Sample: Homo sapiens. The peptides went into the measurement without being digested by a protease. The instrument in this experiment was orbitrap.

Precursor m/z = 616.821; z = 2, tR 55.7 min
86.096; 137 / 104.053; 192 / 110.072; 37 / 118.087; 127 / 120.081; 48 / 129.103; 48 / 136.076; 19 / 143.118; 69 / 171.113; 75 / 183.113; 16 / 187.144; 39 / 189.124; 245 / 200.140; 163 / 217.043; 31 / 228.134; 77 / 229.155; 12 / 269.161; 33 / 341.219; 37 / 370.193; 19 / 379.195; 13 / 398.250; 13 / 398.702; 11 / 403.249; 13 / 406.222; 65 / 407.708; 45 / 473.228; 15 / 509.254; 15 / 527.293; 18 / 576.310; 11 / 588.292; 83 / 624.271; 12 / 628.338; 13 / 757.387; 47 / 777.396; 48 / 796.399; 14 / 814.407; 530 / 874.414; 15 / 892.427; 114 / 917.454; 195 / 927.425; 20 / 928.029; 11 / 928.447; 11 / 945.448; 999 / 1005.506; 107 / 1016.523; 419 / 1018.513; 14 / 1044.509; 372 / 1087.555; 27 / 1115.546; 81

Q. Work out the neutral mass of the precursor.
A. 1231.627 Da; that is (m/z − 1.00728) times 2.

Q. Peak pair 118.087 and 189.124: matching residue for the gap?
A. The residue mass of alanine (A) is 71.037, which matches the gap of 71.037.

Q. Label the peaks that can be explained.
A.
immonium L/I	86.096
immonium M	104.053
y1	118.087
y2-H2O	171.113
y2	189.124
b6-H2O++	370.193
b6++	379.195
b3	398.250
b7-H2O++	398.702
b7++	407.708
b8++	473.228
b4	527.293
b5	628.338
b6	757.387
b7-H2O	796.399
b7	814.407
a8	917.454
b8-H2O	927.425
b8	945.448
a9	1016.523
b9	1044.509
a10	1087.555
b10	1115.546

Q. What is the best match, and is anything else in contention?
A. RLQETEGMVAV 0.99

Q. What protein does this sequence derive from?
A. HMG domain-containing protein 4 (HMGXB4, Q9UGU5), residues 541 to 551.